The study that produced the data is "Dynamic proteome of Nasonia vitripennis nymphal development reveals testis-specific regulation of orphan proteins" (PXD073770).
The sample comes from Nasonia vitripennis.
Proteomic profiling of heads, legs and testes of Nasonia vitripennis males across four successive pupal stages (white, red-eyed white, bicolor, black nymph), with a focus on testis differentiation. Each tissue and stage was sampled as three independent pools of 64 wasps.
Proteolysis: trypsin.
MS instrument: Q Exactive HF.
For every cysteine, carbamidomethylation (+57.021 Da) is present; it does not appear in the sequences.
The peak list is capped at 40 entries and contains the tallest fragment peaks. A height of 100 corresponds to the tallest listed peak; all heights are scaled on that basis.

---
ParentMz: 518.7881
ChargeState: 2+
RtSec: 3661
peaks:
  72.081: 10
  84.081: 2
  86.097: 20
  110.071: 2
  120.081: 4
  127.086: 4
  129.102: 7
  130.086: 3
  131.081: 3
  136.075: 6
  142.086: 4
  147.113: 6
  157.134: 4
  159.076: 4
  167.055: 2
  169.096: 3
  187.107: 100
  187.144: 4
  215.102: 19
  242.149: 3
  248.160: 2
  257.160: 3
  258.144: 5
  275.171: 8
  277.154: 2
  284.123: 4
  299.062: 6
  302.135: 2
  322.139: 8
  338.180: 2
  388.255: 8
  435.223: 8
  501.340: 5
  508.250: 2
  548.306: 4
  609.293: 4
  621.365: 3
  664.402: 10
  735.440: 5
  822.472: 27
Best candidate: DVSAYLLQK 99%
Calculated monoisotopic mass: 1035.5601 Da | Backbone bonds with an ion: 7 of 8 | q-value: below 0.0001 | Protein: 26S proteasome non-ATPase regulatory subunit 13 (A0A7M7QNS7) | Position in protein: 9-17 | Taxon: Nasonia vitripennis | Precursor neutral mass: 1035.562 Da | Residues whose order the peaks leave open: D1-V2
Annotation:
147.113: y1
275.171: y2
388.255: y3
501.340: y4
664.402: y5
735.440: y6
822.472: y7
215.102: b2
302.135: b3
129.102: y1-H2O
130.086: y1-NH3
257.160: y2-H2O
258.144: y2-NH3
284.123: b3-H2O
187.107: a2
131.081: internal SA-CO
159.076: internal SA
242.149: internal LQ
277.154: internal YL
322.139: internal SAY
435.223: internal SAYL
72.081: imm V
84.081: imm K-NH3
86.097: imm L/I
136.075: imm Y